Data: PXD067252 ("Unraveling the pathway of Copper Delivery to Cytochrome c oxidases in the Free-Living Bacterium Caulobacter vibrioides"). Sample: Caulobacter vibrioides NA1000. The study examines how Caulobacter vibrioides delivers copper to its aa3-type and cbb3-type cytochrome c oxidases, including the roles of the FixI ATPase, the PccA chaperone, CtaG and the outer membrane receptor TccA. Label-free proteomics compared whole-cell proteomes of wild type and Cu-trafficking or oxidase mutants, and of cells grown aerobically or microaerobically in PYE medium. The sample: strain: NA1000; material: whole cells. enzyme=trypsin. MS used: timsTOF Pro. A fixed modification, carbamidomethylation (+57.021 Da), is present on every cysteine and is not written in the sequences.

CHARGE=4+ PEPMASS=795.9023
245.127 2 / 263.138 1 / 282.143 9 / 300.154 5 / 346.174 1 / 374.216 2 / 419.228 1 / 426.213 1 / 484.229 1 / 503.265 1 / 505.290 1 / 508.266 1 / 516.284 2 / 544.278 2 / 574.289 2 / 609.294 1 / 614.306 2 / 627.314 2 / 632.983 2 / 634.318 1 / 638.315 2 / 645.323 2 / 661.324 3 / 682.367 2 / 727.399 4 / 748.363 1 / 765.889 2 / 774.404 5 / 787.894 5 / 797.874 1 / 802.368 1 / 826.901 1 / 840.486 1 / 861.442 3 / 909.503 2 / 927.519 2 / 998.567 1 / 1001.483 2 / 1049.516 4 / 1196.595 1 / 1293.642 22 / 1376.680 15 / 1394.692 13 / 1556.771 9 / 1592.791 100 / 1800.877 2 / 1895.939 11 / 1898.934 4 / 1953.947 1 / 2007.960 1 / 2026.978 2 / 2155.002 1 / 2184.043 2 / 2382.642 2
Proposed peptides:
#1 ALKDEGLLSVEEPFAGLFTQGMVTHEAYK (90%)
Calculated monoisotopic mass: 3179.5849 Da | Explained intensity: 8% | Bonds covered: 8 of 28 | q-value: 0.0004 | From protein: Leucine--tRNA ligase (leuS, B8GW27) | Protein positions: 556-584 | Neutral mass: 3179.580 Da | Order not fixed by the main ion series: A1-G6, P13-F14, A15-V23, T24-K29
Peak annotations: 505.29 b10-NH3++ | 614.31 b6 | 632.98 y17+++ | 634.32 b12-NH3++ | 682.37 b13-H2O++ | 727.40 b7 | 748.36 y6 | 826.90 y15++ | 840.49 b8 | 909.50 b9-H2O | 927.52 b9 | 2007.96 y18-H2O | 2155.00 y19